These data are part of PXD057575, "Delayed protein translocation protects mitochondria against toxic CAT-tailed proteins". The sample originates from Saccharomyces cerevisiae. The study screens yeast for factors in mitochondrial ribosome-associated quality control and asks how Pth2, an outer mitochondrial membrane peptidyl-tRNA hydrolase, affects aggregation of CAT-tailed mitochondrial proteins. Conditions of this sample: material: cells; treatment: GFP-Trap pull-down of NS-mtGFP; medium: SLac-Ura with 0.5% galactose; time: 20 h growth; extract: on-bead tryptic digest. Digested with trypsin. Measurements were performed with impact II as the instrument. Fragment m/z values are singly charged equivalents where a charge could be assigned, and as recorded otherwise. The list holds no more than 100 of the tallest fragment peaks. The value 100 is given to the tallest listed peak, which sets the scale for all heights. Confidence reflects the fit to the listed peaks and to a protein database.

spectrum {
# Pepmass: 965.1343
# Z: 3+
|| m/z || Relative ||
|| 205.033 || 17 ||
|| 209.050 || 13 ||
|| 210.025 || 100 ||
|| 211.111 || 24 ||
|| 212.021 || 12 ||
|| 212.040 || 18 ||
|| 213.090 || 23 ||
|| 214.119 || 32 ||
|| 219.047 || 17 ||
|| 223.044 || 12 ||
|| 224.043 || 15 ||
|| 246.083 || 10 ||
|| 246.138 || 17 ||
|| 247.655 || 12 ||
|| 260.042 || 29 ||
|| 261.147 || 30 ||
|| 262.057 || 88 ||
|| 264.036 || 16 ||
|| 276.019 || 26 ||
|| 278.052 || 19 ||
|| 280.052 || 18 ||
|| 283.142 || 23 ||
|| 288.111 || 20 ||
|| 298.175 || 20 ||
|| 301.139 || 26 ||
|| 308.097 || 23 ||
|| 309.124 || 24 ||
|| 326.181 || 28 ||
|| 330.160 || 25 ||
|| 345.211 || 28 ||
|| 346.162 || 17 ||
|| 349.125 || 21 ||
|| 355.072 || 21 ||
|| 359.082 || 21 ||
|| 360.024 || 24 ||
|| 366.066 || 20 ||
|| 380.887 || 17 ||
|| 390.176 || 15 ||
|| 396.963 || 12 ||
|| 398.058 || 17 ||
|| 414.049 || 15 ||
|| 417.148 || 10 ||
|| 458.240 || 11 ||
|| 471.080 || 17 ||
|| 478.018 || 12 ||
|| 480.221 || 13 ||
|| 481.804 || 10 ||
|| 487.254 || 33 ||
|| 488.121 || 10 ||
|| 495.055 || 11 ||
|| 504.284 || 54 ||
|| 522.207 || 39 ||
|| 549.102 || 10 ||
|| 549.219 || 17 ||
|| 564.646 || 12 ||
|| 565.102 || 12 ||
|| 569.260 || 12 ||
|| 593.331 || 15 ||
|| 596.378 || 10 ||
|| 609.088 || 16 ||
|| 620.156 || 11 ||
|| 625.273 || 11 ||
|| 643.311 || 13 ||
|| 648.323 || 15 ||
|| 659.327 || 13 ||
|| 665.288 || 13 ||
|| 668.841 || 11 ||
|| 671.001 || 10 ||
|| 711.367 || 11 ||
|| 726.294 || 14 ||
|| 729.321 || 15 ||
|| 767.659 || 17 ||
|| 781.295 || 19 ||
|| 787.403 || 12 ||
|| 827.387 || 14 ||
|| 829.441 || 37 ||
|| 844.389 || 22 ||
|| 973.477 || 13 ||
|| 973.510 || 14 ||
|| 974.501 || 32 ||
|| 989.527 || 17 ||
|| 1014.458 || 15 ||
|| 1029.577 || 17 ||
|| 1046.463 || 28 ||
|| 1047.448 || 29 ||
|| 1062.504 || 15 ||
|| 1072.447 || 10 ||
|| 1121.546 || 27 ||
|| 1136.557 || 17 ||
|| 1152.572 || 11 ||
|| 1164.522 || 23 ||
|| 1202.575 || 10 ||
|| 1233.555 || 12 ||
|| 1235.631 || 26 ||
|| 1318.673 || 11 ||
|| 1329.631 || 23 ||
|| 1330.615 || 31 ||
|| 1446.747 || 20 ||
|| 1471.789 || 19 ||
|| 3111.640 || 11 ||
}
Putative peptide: KFDLPLDGSYVTIDPSVSDWSNYFK
Posterior probability: 90%
Calculated monoisotopic mass: 2892.3858 Da
Precursor error: -1.6 ppm
Explained intensity: 15%
Backbone bonds with an ion: 10 of 24
Source protein: Galactokinase (GAL1, P04385)
Residues: 104-128
Neutral mass: 2892.381 Da
Peaks accounted for: 480.22 (y7 2+), 487.25 (b9 2+), 504.28 (b4), 668.84 (b12 2+), 827.39 (y6-NH3), 829.44 (b7), 844.39 (y6), 973.51 (b9), 1046.46 (y8), 1136.56 (b10), 1235.63 (b11), 1318.67 (b12-H2O), 1329.63 (y11)